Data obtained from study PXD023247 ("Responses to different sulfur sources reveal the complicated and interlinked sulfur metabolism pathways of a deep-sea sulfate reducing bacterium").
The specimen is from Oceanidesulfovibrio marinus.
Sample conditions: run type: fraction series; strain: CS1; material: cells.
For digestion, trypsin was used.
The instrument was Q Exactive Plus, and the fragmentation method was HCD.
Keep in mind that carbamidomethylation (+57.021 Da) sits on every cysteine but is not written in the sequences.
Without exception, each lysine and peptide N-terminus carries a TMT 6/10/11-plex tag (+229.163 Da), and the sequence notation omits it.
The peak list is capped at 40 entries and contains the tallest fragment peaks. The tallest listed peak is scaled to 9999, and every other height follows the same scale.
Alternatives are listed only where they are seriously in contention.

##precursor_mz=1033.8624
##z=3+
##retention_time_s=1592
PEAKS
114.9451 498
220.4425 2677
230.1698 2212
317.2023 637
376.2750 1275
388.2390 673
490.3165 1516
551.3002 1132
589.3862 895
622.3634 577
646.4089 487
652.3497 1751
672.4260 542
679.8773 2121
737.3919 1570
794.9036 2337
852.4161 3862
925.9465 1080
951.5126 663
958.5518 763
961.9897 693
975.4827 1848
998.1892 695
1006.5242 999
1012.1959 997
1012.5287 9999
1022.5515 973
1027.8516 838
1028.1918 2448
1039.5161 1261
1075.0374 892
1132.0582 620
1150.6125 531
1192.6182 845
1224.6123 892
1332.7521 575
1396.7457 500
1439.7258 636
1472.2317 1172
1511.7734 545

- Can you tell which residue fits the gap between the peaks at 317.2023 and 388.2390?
  gap=71.0367; residue=alanine (A); residue mass=71.0371

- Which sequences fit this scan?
  SAYTPHKDDDDFVQANTM[Oxidation]VNK (confidence 0.99)

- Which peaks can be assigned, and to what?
  y1 (376.2750), y2 (490.3165), y3 (589.3862), y6 (951.5126), y7 (1022.5515), y8 (1150.6125), y10 (1396.7457), y11 (1511.7734), y17 2+ (1224.6123), b1 (317.2023), b2 (388.2390), b3 (551.3002), b4 (652.3497), b7 2+ (622.3634), b8 2+ (679.8773), b9 2+ (737.3919), b10 2+ (794.9036), b11 2+ (852.4161), b12 2+ (925.9465), b13 2+ (975.4827), b14 2+ (1039.5161), b15 2+ (1075.0374), b16 2+ (1132.0582), y4-CH4SO (672.4260), y7-CH4SO (958.5518), y10-CH4SO (1332.7521), y17-CH4SO 2+ (1192.6182), p-CH4SO 3+ (1012.5287), p-H2O 3+ (1027.8516), p-NH3 3+ (1028.1918), cleaved tag (230.1698)

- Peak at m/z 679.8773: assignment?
  m/z 679.8773 is due to b8 2+, that is, the first 8 residues (SAYTPHKD), charge 2+.

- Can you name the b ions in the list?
  b1, b2, b3, b4, b7, b8, b9, b10, b11, b12, b13, b14, b15 and b16.

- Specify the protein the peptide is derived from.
  Catalase (E8L03_01040, A0ABX6NAH3), residues 411 to 431; it is shared, with other genes numbering 1.

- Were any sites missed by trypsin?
  Cleavage did not occur after K7; the total is 1.